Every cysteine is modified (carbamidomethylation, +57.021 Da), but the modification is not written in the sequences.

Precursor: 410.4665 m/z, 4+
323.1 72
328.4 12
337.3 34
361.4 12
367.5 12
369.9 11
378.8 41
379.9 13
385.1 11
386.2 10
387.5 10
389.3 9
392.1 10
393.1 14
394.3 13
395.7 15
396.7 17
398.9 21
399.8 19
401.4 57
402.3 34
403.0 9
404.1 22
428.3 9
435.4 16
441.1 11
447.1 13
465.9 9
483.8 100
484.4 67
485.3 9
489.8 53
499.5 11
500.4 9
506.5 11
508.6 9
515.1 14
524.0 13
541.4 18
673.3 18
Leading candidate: GDQEKDPLLQDKPR
Est. probability: 0.99
PTMs: none
Calculated mass: 1637.8373 Da
Precursor error: -0.2 ppm
Share of listed intensity explained: 42%
Protein: Transmembrane glycoprotein NMB (Gpnmb, Q99P91)
Residues: 559-572
Protein's organism: Mus musculus
Interpreted peaks: {"483.8": "y8++", "323.1": "y8+++", "489.8": "y12+++ or b9-H2O++", "378.8": "y6++", "337.3": "b6++", "673.3": "b6", "541.4": "y9++", "435.4": "y7++", "515.1": "y4"}

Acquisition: The sample was taken from Mus musculus. The sample: material: pulmonary artery smooth muscle cells; genotype: BMPR2 mutant, PERK conditional knockout; treatment: hypoxia. Protease for the digest: trypsin. For these measurements the instrument was Orbitrap Fusion ETD. Fragment tolerance: 0.5 m/z.